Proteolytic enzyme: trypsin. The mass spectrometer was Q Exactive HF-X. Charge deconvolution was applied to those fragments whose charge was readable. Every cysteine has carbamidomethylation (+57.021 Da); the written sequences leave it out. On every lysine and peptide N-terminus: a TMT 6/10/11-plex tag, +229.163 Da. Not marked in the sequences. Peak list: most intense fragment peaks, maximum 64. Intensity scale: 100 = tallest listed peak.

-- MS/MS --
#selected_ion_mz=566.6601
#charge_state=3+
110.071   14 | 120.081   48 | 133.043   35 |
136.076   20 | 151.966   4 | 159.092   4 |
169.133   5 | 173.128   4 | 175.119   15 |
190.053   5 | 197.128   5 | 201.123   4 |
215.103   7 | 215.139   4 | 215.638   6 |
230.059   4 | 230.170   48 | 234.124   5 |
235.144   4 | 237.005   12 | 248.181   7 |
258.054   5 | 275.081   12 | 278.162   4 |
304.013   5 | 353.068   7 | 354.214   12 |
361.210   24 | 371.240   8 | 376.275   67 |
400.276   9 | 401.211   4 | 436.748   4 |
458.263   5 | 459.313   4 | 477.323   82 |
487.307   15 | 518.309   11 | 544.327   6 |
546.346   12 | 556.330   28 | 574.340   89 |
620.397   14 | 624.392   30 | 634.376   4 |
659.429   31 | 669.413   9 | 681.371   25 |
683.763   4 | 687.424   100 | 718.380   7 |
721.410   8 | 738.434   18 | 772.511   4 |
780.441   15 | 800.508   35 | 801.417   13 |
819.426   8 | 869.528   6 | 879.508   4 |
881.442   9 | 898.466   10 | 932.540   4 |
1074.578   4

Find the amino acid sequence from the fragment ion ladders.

Precursor m/z 566.6601, charge 3+, neutral mass 1696.958 Da.

y ladder, starting at 19.018 for water plus a proton, read from the C-terminus:
y1 376.275: +357.257 = K(+229.16)
y2 477.323: +101.048 = T
y3 624.392: +147.069 = F
y4 738.434: +114.042 = N
y5 898.466: +160.032 = C(+57.02)
From the end of the y ladder to the whole peptide (MH+): 799.50 = a stretch of undetermined residues

b-ion ladder, read starting at the N-terminus, from a single proton (1.007):
b2 400.276: +399.269 = a gap that may be A + V, or G + L/I, after taking off the terminal +229.16 (this step gives no order)
b3 487.307: +87.031 = S
b4 574.340: +87.033 = S
b5 687.424: +113.084 = L/I
b6 800.508: +113.084 = L/I
b8 1074.578: +274.070 = a gap that may be C(+57.02) + N (this step gives no order)
The last b ion falls 605.38 short of MH+ minus water, which corresponds to a stretch of undetermined residues

What the steps support is <399.269>SSLLCNFTK; they leave the rest open. Leu and Ile weigh the same, so both are written L.

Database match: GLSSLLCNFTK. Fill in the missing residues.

399.269 Da is [+229.1629]-GL, whose residues add up to 399.268.
The peptide's calculated mass is 1696.959 Da.

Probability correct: 99%
Peak annotations:
b5: 687.42
b4: 574.34
y2: 477.32
y1: 376.28
cleaved tag: 230.17
imm F: 120.08
imm C(cam): 133.04
b6: 800.51
a5: 659.43
y3: 624.39
b4-H2O: 556.33
y4-NH3^2: 361.21
y4: 738.43
b3: 487.31
a4: 546.35
int(CN): 275.08
y5: 898.47
b5-H2O: 669.41
b2: 400.28
y5-NH3: 881.44
y4-NH3: 721.41
int(LS-CO): 173.13
int(LS): 201.12
a3: 459.31
b8: 1074.58
a6: 772.51